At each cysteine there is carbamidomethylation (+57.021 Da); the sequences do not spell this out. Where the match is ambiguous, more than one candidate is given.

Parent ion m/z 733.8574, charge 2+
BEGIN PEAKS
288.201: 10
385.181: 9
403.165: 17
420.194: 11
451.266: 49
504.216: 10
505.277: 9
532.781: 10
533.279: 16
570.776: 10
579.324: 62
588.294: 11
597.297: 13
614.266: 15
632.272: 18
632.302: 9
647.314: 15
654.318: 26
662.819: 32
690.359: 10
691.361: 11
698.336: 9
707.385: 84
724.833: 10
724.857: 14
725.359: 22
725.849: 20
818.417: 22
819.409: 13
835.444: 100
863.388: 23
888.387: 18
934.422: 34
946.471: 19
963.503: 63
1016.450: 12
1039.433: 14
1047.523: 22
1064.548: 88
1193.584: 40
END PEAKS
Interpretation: AAMETQQQQYLR (0.99)
Theoretical neutral mass: 1465.6984 Da | Matched intensity: 78% | Bond coverage: 10 of 11 | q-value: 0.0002 | Observed mass: 1465.700 Da
Annotated peaks:
288.201  y2 +LR
451.266  y3 +Y
579.324  y4 +Q
707.385  y5 +Q
835.444  y6 +Q
963.503  y7 +Q
1064.548  y8 +T
532.781  y8++
1193.584  y9 +E
597.297  y9++
662.819  y10++ +M
698.336  y11++ +A
403.165  b4
504.216  b5 +T
632.272  b6 +Q
888.387  b8 +QQ
1016.450  b9 +Q
690.359  y5-NH3
818.417  y6-NH3
946.471  y7-NH3
1047.523  y8-NH3
588.294  y9-H2O++
614.266  b6-H2O
724.857  precursor-H2O++
385.181  int QQQ
725.359  precursor-H2O++ 13C

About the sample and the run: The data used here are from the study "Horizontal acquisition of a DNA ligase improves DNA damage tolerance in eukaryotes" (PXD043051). The material is from Adineta vaga. Conditions of this sample: material: whole animal soluble protein extract. Proteins were proteolysed with trypsin. The mass spectrometer used for acquisition was timsTOF Pro.